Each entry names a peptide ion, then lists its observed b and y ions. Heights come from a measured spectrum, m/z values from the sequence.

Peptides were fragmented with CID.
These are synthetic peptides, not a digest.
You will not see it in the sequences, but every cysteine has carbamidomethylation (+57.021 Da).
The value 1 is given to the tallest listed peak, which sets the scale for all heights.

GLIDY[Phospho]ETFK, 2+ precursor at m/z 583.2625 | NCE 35
mz:171.113 int:0.02 b2
mz:284.197 int:0.08 b3
mz:294.181 int:0.02 y2
mz:395.229 int:0.02 y3
mz:399.224 int:0.03 b4
mz:498.210 int:1.00 y7^2
mz:524.271 int:0.03 y4
mz:642.253 int:0.02 b5
mz:767.301 int:0.12 y5
mz:771.296 int:0.01 b6
mz:872.344 int:0.02 b7
mz:882.328 int:0.57 y6
mz:995.412 int:0.23 y7
mz:1019.412 int:0.03 b8

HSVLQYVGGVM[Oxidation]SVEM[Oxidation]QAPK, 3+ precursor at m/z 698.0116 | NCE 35
mz:244.166 int:0.15 y2
mz:315.203 int:0.08 y3
mz:360.173 int:0.02 y6^2
mz:364.690 int:0.02 b6^2
mz:409.707 int:0.02 y7^2
mz:437.251 int:0.04 b4
mz:442.735 int:0.04 b8^2
mz:443.261 int:0.06 y4
mz:453.223 int:0.03 y8^2
mz:471.246 int:0.03 b9^2
mz:520.780 int:0.06 b10^2
mz:526.741 int:0.12 y9^2
mz:565.309 int:0.07 b5
mz:576.275 int:0.06 y10^2
mz:590.297 int:0.07 y5
mz:594.298 int:0.10 b11^2
mz:604.786 int:0.06 y11^2
mz:633.297 int:0.06 y12^2
mz:637.814 int:0.13 b12^2
mz:682.831 int:0.19 y13^2
mz:687.348 int:0.10 b13^2
mz:719.339 int:0.18 y6
mz:728.373 int:0.10 b6
mz:751.869 int:0.05 b14^2
mz:764.363 int:0.02 y14^2
mz:818.408 int:0.04 y7
mz:825.387 int:0.07 b15^2
mz:827.441 int:0.15 b7
mz:828.392 int:0.08 y15^2
mz:884.462 int:0.07 b8
mz:884.934 int:0.06 y16^2
mz:889.416 int:0.32 b16^2
mz:905.440 int:0.14 y8
mz:924.935 int:1.00 b17^2
mz:934.468 int:0.10 y17^2
mz:941.484 int:0.19 b9
mz:973.461 int:0.08 b18^2
mz:977.984 int:0.09 y18^2
mz:1040.552 int:0.08 b10
mz:1052.475 int:0.07 y9
mz:1151.543 int:0.03 y10
mz:1187.588 int:0.03 b11
mz:1208.565 int:0.02 y11
mz:1265.586 int:0.02 y12

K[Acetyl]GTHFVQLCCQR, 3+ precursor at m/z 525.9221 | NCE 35
mz:175.119 int:0.03 y1
mz:228.134 int:0.04 b2
mz:232.108 int:0.02 y3^2
mz:233.624 int:0.01 b4^2
mz:303.178 int:0.10 y2
mz:307.158 int:0.11 b5^2
mz:312.123 int:0.15 y4^2
mz:329.182 int:0.03 b3
mz:356.692 int:0.24 b6^2
mz:368.665 int:0.26 y5^2
mz:420.722 int:1.00 b7^2
mz:432.694 int:0.16 y6^2
mz:463.208 int:0.64 y3
mz:466.241 int:0.17 b4
mz:477.264 int:0.58 b8^2
mz:482.229 int:0.06 y7^2
mz:555.763 int:0.05 y8^2
mz:557.279 int:0.19 b9^2
mz:613.309 int:0.13 b5
mz:623.239 int:0.98 y4
mz:624.292 int:0.20 y9^2
mz:637.294 int:0.04 b10^2
mz:674.816 int:0.05 y10^2
mz:701.324 int:0.08 b11^2
mz:703.327 int:0.07 y11^2
mz:712.378 int:0.31 b6
mz:736.323 int:0.73 y5
mz:840.436 int:0.31 b7
mz:864.381 int:0.23 y6
mz:953.520 int:0.10 b8
mz:963.450 int:0.02 y7
mz:1113.551 int:0.02 b9

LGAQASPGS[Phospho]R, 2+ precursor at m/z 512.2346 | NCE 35
mz:171.113 int:0.09 b2
mz:175.119 int:0.06 y1
mz:242.150 int:0.14 b3
mz:327.634 int:0.01 y6^2
mz:342.117 int:0.15 y2
mz:370.208 int:0.51 b4
mz:391.663 int:0.09 y7^2
mz:399.139 int:0.20 y3
mz:427.182 int:0.23 y8^2
mz:441.246 int:0.67 b5
mz:455.693 int:0.09 y9^2
mz:496.192 int:1.00 y4
mz:528.278 int:0.33 b6
mz:583.224 int:0.93 y5
mz:625.330 int:0.04 b7
mz:654.261 int:0.56 y6
mz:682.352 int:0.02 b8
mz:782.319 int:0.02 y7
mz:853.356 int:0.02 y8
mz:910.378 int:0.05 y9

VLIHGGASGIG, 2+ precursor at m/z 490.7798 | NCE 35
mz:189.123 int:0.02 y2
mz:213.160 int:0.03 b2
mz:246.145 int:0.01 y3
mz:333.177 int:0.04 y4
mz:396.722 int:0.39 b9^2
mz:404.214 int:0.07 y5
mz:453.264 int:1.00 b10^2
mz:463.303 int:0.06 b4
mz:518.257 int:0.02 y7
mz:577.346 int:0.01 b6
mz:648.383 int:0.07 b7
mz:655.316 int:0.03 y8
mz:735.415 int:0.07 b8
mz:768.400 int:0.10 y9
mz:792.436 int:0.53 b9

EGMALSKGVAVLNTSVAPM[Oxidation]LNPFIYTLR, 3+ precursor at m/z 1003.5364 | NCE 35
mz:359.184 int:0.05 b7^2
mz:387.694 int:0.02 b8^2
mz:389.251 int:0.07 y3
mz:455.263 int:0.04 y7^2
mz:502.233 int:0.05 b5
mz:522.281 int:0.02 b11^2
mz:552.314 int:0.24 y4
mz:568.827 int:0.06 y9^2
mz:578.823 int:0.04 b12^2
mz:589.265 int:0.03 b6
mz:635.845 int:0.05 b13^2
mz:642.344 int:0.02 y10^2
mz:665.398 int:0.05 y5
mz:686.369 int:0.07 b14^2
mz:690.871 int:0.86 y11^2
mz:717.360 int:0.04 b7
mz:726.389 int:0.60 y12^2
mz:729.885 int:0.07 b15^2
mz:774.381 int:0.07 b8
mz:775.924 int:0.22 y13^2
mz:779.419 int:0.13 b16^2
mz:812.466 int:0.09 y6
mz:814.937 int:0.36 b17^2
mz:819.440 int:0.09 y14^2
mz:863.464 int:0.05 b18^2
mz:873.450 int:0.15 b9
mz:909.519 int:0.48 y7
mz:926.985 int:0.08 y16^2
mz:936.982 int:0.11 b19^2
mz:944.487 int:0.15 b10
mz:983.527 int:0.09 y17^2
mz:993.524 int:0.03 b20^2
mz:1023.562 int:0.16 y8
mz:1033.061 int:0.03 y18^2
mz:1043.555 int:0.14 b11
mz:1050.545 int:0.26 b21^2
mz:1068.580 int:0.14 y19^2
mz:1099.071 int:0.08 b22^2
mz:1136.646 int:0.12 y9
mz:1146.625 int:0.08 y21^2
mz:1156.639 int:0.17 b12
mz:1172.606 int:0.06 b23^2
mz:1210.672 int:0.04 y22^2
mz:1229.148 int:0.29 b24^2
mz:1254.188 int:0.10 y23^2
mz:1270.682 int:0.06 b13
mz:1283.682 int:0.06 y10
mz:1310.730 int:0.11 y24^2
mz:1346.249 int:0.04 y25^2
mz:1361.203 int:0.06 b26^2
mz:1371.730 int:0.03 b14
mz:1380.734 int:1.00 y11
mz:1411.769 int:0.02 y26^2
mz:1417.745 int:0.04 b27^2
mz:1451.771 int:0.32 y12
mz:1458.762 int:0.06 b15
mz:1550.840 int:0.02 y13
mz:1557.830 int:0.11 b16
mz:1628.868 int:0.23 b17
mz:1637.872 int:0.03 y14

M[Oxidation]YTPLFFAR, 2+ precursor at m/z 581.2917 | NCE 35
mz:246.156 int:0.05 y2
mz:311.106 int:0.51 b2
mz:375.719 int:0.04 y6^2
mz:393.224 int:0.13 y3
mz:412.154 int:0.36 b3
mz:426.242 int:0.03 y7^2
mz:540.293 int:0.12 y4
mz:622.291 int:0.03 b5
mz:653.377 int:0.01 y5
mz:750.430 int:1.00 y6
mz:769.359 int:0.06 b6
mz:851.477 int:0.36 y7
mz:916.427 int:0.04 b7
mz:987.464 int:0.01 b8
mz:1014.541 int:0.02 y8

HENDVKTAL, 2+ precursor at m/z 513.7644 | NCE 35
mz:203.139 int:0.06 y2
mz:248.593 int:0.11 b4^2
mz:266.179 int:0.01 y5^2
mz:267.109 int:0.27 b2
mz:304.187 int:0.09 y3
mz:362.175 int:0.01 b6^2
mz:412.698 int:0.30 b7^2
mz:432.282 int:0.13 y4
mz:448.217 int:0.38 b8^2
mz:496.179 int:1.00 b4
mz:531.350 int:0.36 y5
mz:595.247 int:0.53 b5
mz:646.377 int:0.05 y6
mz:723.342 int:0.57 b6
mz:760.420 int:0.35 y7
mz:824.390 int:0.03 b7
mz:889.463 int:0.16 y8
mz:895.427 int:0.01 b8